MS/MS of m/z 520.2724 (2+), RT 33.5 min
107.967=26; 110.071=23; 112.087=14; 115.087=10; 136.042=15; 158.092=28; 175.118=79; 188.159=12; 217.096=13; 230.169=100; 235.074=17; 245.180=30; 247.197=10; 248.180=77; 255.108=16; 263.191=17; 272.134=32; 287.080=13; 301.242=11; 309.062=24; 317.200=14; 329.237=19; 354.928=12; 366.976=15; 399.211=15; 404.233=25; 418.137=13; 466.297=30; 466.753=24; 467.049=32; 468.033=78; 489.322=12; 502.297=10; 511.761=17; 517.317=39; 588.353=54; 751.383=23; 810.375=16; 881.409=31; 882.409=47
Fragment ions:
ion	m/z
y1 +R	175.118
b1 +[+229.1629]-S	317.200
b2 +S	404.233
b3 +L	517.317
b4 +A	588.353
b5 +M[+31.9898]	751.383
y1-NH3	158.092
y2-NH3	272.134
a3	489.322
prec-NH3(2+)	511.761
imm R-NH3	112.087
cleaved tag	230.169
Potential peptides:
#1 [+229.1629]-SSLAM[+31.9898]NR	strong, 90%
Modified residues: a TMT 6/10/11-plex tag on the N-terminus and dioxidation on M5
Molecular formula: C38[13C]4H75N12[15N]O15S
Monoisotopic mass: 1038.5331 Da
Explained intensity: 40%
Bond coverage: 6 of 6
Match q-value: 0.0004
Protein match: Structural maintenance of chromosomes protein 4 (Smc4, Q8CG47)
Protein positions: 586-592
Organism: Mus musculus
Observed mass: 1038.530 Da

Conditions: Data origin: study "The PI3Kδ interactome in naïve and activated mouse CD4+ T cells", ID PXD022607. The sample is from Mus musculus. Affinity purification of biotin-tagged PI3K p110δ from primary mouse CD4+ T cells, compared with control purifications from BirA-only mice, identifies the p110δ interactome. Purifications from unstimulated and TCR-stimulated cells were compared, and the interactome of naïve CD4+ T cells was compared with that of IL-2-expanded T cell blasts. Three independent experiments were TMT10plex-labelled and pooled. Protease: trypsin. MS2 spectra: HCD, acquired on Q Exactive Plus.